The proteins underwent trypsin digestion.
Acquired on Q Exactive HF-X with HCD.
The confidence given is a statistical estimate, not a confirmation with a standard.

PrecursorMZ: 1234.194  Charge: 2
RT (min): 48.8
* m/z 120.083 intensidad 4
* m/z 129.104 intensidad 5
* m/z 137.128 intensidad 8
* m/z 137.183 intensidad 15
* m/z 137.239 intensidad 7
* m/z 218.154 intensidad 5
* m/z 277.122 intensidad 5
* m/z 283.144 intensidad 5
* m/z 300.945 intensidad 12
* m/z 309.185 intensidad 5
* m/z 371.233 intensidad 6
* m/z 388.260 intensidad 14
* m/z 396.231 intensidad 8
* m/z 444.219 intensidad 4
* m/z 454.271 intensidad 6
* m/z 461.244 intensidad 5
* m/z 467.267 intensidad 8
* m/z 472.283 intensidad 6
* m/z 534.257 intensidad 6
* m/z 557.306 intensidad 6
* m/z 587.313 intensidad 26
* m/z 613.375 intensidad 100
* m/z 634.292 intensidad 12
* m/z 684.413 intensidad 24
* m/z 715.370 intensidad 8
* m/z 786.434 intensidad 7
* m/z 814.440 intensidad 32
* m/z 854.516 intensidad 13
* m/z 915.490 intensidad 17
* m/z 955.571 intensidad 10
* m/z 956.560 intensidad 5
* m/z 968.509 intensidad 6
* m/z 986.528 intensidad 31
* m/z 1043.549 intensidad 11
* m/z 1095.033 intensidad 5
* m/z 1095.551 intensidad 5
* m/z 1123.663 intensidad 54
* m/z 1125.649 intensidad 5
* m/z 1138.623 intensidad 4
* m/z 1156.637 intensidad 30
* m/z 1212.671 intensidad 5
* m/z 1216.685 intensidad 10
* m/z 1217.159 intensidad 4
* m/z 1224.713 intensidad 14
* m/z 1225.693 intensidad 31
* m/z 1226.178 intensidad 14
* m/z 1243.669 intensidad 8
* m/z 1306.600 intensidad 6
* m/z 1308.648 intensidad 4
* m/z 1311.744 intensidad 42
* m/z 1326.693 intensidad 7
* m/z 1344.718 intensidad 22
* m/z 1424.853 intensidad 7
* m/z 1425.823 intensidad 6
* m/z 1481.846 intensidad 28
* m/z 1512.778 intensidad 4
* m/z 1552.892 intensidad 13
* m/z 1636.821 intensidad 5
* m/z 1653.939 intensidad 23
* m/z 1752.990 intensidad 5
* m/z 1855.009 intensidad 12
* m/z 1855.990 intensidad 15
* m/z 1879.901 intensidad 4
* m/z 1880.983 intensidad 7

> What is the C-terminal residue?
K, that is, lysine.

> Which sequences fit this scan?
{"KELTDQVTAGISTPATGLAPQGLAK": "secure, 99%"}

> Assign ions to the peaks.
y1-H2O at 129.104, y2 at 218.154, int(PQG) at 283.144, b3 at 371.233, y4 at 388.260, int(PQGL) at 396.231, b4-H2O at 454.271, int(PQGLA) at 467.267, b4 at 472.283, b5 at 587.313, y6 at 613.375, y7 at 684.413, b6 at 715.370, b7 at 814.440, y9 at 854.516, b8 at 915.490, y10 at 955.571, b9-H2O at 968.509, b9 at 986.528, b10 at 1043.549, y12 at 1123.663, b11-H2O at 1138.623, b11 at 1156.637, y13 at 1224.713, b12 at 1243.669, y14 at 1311.744, b13 at 1344.718, y16 at 1481.846, y17 at 1552.892, y18 at 1653.939, b19 at 1855.009

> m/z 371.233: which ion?
For m/z 371.233, the assignment is b3: the first 3 residues (KEL), charge 1+.

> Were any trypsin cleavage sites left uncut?
1 (after K1).